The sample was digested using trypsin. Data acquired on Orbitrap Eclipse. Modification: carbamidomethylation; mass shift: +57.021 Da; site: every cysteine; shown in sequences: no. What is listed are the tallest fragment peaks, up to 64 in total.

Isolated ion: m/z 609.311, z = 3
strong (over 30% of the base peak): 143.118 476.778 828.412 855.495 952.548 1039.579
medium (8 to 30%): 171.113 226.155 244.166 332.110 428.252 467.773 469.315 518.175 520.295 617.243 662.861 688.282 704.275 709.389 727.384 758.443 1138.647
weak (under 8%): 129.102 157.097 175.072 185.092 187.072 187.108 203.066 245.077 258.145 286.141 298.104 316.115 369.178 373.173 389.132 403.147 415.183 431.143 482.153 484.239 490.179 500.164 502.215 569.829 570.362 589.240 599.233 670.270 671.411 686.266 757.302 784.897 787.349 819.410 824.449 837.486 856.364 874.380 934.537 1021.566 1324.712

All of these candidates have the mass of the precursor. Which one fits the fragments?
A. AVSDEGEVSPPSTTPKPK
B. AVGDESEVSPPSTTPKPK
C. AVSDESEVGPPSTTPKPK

Choice A, AVSDEGEVSPPSTTPKPK. Matches (b and y ions) = 25 for A, 18 for B and 20 for C.

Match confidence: secure
Ion assignments: [(129.10, "y1-H2O"), (143.12, "a2"), (157.10, "internal SP-CO"), (171.11, "b2"), (175.07, "internal SD-CO"), (185.09, "internal SP"), (187.07, "internal EG"), (187.11, "internal VS"), (203.07, "internal SD"), (226.16, "y2-H2O"), (244.17, "y2"), (245.08, "internal DE"), (258.15, "b3"), (286.14, "internal GEV"), (298.10, "internal EGE-H2O"), (316.12, "internal EGE"), (332.11, "internal SDE"), (369.18, "internal SPPS"), (373.17, "b4"), (389.13, "internal SDEG"), (415.18, "internal EGEV"), (428.25, "y8++"), (431.14, "internal DEGE"), (467.77, "y9-H2O++"), (469.32, "y4"), (476.78, "y9++"), (484.24, "internal PPSTT"), (502.22, "b5"), (520.30, "y10++"), (569.83, "y11++"), (570.36, "y5"), (662.86, "y13++"), (670.27, "b7-H2O"), (671.41, "y6"), (688.28, "b7"), (727.38, "y14++"), (758.44, "y7"), (784.90, "y15++"), (787.35, "b8"), (819.41, "y16-H2O++"), (828.41, "y16++"), (837.49, "y8-H2O"), (855.50, "y8"), (856.36, "b9-H2O"), (874.38, "b9"), (934.54, "y9-H2O"), (952.55, "y9"), (1021.57, "y10-H2O"), (1039.58, "y10"), (1138.65, "y11"), (1324.71, "y13")]